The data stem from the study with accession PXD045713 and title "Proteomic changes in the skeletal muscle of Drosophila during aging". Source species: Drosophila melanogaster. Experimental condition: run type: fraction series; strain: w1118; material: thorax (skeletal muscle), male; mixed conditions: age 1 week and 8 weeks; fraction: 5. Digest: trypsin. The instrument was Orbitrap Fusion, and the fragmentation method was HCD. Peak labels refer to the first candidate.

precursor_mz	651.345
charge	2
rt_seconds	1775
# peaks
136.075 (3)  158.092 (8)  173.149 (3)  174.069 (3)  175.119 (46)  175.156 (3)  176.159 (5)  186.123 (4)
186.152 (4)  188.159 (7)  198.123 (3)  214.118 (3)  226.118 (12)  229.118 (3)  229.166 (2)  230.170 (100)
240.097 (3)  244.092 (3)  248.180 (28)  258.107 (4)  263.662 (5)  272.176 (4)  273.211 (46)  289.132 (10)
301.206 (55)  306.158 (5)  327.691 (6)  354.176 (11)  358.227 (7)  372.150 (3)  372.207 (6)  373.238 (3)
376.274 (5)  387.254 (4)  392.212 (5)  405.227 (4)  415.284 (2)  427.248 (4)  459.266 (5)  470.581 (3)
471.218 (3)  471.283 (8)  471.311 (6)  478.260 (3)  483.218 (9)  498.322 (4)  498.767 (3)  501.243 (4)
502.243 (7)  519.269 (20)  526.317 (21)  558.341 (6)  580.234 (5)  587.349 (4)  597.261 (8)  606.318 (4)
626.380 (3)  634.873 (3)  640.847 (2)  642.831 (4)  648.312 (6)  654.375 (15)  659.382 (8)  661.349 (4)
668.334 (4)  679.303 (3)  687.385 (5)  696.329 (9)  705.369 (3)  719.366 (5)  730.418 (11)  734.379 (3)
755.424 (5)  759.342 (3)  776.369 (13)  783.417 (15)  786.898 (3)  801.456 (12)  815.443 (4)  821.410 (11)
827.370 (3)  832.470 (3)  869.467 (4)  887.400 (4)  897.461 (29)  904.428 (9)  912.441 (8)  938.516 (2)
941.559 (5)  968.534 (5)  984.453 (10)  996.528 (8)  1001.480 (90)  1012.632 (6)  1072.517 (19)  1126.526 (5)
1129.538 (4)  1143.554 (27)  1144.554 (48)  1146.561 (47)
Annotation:
* 158.09 = y1-NH3
* 175.12 = y1
* 186.12 = internal NV-CO
* 198.12 = internal PQ-CO
* 214.12 = internal NV
* 226.12 = internal PQ
* 230.17 = cleaved tag
* 240.10 = internal QE-H2O
* 244.09 = internal EN
* 258.11 = internal QE
* 273.21 = a1
* 289.13 = y2-NH3
* 301.21 = b1
* 306.16 = y2
* 354.18 = internal PQQ
* 372.15 = internal QEN
* 405.23 = y3
* 471.22 = internal QENV
* 483.22 = internal PQQE
* 498.32 = a3
* 501.24 = y8²⁺
* 502.24 = y4-NH3
* 519.27 = y4
* 526.32 = b3
* 597.26 = internal PQQEN
* 626.38 = a4
* 642.83 = precursor-NH3²⁺
* 648.31 = y5
* 654.38 = b4
* 696.33 = internal PQQENV
* 755.42 = a5
* 759.34 = y6-NH3
* 776.37 = y6
* 783.42 = b5
* 869.47 = a6
* 887.40 = y7-NH3
* 897.46 = b6
* 904.43 = y7
* 968.53 = a7
* 984.45 = y8-NH3
* 996.53 = b7
* 1001.48 = y8
Call: (+229.16)-APQQENVMR - 0.99
Theoretical neutral mass: 1300.6761 Da | Backbone bonds with an ion: 8 of 8 | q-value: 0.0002 | Source protein: Serine-arginine repetitive matrix 2/3/4, isoform F (Srrm234, A8JNI2) | Species: Drosophila melanogaster | Measured neutral mass: 1300.675 Da